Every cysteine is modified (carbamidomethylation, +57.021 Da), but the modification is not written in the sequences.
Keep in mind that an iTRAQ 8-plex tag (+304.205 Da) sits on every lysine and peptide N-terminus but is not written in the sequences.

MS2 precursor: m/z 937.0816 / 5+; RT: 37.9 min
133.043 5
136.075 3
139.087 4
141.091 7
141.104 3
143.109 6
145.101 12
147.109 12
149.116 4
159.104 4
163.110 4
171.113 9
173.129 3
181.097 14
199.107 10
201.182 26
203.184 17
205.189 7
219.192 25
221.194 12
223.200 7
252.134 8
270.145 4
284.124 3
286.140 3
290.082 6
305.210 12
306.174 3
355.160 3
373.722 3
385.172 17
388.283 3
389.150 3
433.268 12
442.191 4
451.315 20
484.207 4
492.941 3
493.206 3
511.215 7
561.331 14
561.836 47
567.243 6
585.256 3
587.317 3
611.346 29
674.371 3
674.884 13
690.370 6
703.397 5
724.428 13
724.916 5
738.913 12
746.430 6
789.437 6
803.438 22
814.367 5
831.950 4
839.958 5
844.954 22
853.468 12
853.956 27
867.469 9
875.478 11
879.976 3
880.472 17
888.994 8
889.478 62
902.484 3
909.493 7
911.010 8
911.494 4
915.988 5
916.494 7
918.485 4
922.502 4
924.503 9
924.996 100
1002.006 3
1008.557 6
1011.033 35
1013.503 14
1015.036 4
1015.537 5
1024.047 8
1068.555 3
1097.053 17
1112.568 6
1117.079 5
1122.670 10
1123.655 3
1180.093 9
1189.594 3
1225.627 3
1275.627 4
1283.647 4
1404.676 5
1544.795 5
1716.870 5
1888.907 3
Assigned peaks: 451.315 is y1 +K, 611.346 is y2 +C, 306.174 is y2++, 724.428 is y3 +L, 853.468 is y4 +E, 1013.503 is y5 +C, 1112.568 is y6 +V, 1275.627 is y7 +Y, 1404.676 is y8 +E, 1011.033 is y11++ +PSK, 1068.555 is y12++ +D, 1097.053 is y13++ +G, 1225.627 is y16++ +GSI, 433.268 is b1 +Q, 561.331 is b2 +Q, 690.370 is b3 +E, 1122.670 is b4 +K, 561.836 is b4++, 674.884 is b6++ +PE, 703.397 is b7++ +G, 738.913 is b8++ +A, 803.438 is b9++ +E, 853.956 is b10++ +T, 889.478 is b11++ +A, 924.996 is b12++ +A, 1024.047 is b14++ +PT, 844.954 is b10-H2O++, 880.472 is b11-H2O++, 915.988 is b12-H2O++, 916.494 is b12-NH3++, 1015.036 is b14-H2O++, 1015.537 is b14-NH3++, 1180.093 is b18-NH3++, 171.113 is IG internal, 181.097 is PT-H2O internal, 199.107 is PT internal, 252.134 is APT-H2O internal, 270.145 is APT internal, 284.124 is PEG internal, 286.140 is IGD internal, 290.082 is CE internal, 355.160 is PEGA internal, 389.150 is VCE internal, 746.430 is PSKE internal, 909.493 is PSKEY internal, 1008.557 is PSKEYV internal, 133.043 is immonium C(cam), 136.075 is immonium Y, 305.210 is whole tag
Best candidate: QQEKPEGAETAAPTANGSIGDPSKEYVCELCK, probability 99%
Molecular formula: C172[13C]28H326N52[15N]4O67S2 | Bond coverage: 24 of 31 | Neutral mass: 4680.372 Da

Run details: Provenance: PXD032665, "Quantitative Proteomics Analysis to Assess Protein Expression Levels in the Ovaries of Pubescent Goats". The origin of the sample is Capra hircus. Sample details: strain: Anhui white goat; material: ovary; itraq mix: prepubertal and pubertal ovaries. Digestion protease: trypsin. MS/MS acquired on Q Exactive HF.